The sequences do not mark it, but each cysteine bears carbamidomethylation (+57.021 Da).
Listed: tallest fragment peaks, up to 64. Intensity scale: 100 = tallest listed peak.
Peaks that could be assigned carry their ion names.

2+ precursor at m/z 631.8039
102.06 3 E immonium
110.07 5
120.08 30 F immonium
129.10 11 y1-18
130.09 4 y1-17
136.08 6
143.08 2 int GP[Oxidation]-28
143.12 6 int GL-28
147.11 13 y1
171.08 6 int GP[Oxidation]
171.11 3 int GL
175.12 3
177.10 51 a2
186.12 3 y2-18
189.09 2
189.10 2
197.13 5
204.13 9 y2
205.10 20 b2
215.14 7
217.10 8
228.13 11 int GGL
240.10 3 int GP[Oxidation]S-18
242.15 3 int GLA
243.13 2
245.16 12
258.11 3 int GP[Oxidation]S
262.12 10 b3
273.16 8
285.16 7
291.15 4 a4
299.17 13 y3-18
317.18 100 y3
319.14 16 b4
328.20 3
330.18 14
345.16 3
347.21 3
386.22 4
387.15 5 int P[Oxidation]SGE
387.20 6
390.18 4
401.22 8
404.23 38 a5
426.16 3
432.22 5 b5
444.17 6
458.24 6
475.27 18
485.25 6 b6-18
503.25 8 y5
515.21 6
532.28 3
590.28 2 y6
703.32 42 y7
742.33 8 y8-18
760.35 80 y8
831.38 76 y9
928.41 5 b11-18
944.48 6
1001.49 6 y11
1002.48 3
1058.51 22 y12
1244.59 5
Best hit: GFGGLAGP[Oxidation]SGEP[Oxidation]GK
Conf.: 90%
Modified residues: oxidation on P8 and oxidation on P12 | Chemical formula: C54H83N15O20 | Calculated mass: 1261.5939 Da | Error: -0.5 ppm | Intensity explained: 79% | Cleavages seen: 11 of 13 | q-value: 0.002 | Source protein: Collagen, type I, alpha 1b precursor (col1a1b, Q6PEI9) | Location: 958-971 | Neutral mass: 1261.593 Da

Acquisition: In terms of species, the sample is from Danio rerio. Digestion enzyme: trypsin. MS/MS acquired on Q Exactive. The software merged each recognised isotope cluster into one peak at charge 1.